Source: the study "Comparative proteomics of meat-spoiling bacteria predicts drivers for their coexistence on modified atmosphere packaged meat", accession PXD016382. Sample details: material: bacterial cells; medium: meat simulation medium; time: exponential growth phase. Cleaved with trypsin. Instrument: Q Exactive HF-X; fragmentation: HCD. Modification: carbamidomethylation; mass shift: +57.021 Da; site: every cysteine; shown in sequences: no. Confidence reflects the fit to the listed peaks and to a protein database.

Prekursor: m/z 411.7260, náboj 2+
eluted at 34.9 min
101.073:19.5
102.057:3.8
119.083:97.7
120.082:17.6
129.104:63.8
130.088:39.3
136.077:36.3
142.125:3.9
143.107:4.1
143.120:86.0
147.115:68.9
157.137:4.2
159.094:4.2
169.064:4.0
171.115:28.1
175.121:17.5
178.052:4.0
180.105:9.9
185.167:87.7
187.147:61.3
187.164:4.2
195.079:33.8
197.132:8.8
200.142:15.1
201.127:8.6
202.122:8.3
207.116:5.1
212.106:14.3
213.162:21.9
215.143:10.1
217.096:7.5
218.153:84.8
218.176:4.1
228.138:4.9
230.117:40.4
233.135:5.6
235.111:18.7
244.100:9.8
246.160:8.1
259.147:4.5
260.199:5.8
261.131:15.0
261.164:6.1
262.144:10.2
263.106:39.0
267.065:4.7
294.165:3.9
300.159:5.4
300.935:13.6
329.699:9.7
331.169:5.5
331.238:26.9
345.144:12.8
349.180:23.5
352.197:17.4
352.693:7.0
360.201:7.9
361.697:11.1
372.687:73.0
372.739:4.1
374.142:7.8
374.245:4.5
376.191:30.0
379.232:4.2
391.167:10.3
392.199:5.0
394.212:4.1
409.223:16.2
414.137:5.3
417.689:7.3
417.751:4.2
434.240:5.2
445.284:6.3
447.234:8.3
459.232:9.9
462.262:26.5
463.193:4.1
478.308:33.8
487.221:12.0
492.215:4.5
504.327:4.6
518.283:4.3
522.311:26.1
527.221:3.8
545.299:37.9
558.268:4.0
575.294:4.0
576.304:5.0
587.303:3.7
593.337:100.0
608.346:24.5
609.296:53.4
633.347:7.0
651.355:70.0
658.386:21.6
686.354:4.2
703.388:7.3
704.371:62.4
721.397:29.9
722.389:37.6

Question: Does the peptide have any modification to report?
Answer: Modifications to report: none.

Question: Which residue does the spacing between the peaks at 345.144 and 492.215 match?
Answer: A residue mass of 147.068, that of phenylalanine (F), matches the observed gap of 147.071.

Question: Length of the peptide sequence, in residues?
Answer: 7 residues in total.

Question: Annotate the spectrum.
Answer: 147.115 (y1 +K) | 218.153 (y2 +A) | 331.238 (y3 +L) | 478.308 (y4 +F) | 593.337 (y5 +D) | 721.397 (y6 +Q) | 230.117 (b2 +TQ) | 345.144 (b3 +D) | 492.215 (b4 +F) | 129.104 (y1-H2O) | 130.088 (y1-NH3) | 200.142 (y2-H2O) | 201.127 (y2-NH3) | 576.304 (y5-NH3) | 703.388 (y6-H2O) | 704.371 (y6-NH3) | 352.197 (y6-H2O 2+) | 212.106 (b2-H2O) | 202.122 (a2) | 376.191 (int. DFL) | 391.167 (int. QDF) | 101.073 (immonium Q) | 120.082 (immonium F)

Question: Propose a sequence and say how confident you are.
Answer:
#1 TQDFLAK (confidence 0.99)

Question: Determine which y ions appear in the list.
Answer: y1, y2, y3, y4, y5 and y6.